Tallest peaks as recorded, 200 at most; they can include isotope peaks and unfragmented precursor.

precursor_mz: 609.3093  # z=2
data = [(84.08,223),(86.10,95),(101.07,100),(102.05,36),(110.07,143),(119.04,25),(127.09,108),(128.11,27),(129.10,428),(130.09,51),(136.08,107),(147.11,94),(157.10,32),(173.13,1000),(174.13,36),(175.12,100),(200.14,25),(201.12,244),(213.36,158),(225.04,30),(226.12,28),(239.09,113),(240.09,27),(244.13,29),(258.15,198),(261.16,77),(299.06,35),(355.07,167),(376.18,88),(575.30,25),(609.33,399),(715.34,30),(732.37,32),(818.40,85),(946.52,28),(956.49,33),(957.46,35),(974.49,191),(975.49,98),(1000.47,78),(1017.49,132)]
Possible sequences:
- TVGVENAK(carb)DNK, uncertain
Observed mass: 1216.604 Da
Ions assigned:
y1 +K	147.11
y2 +N	261.16
y3 +D	376.18
y6 +NAK(carb)	732.37
y9 +GVE	1017.49
b2 +TV	201.12
b3 +G	258.15
b9	957.46
y1-H2O	129.10
y1-NH3	130.09
y2-NH3	244.13
y6-NH3	715.34
y9-NH3	1000.47
a2	173.13
int VG	157.10
immonium K-NH3	84.08
immonium E	102.05
a2 isotope	174.13

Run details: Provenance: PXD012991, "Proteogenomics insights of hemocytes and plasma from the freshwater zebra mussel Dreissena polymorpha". This sample is of Dreissena polymorpha origin. For digestion, trypsin was used. Measurements were performed with Q Exactive as the instrument.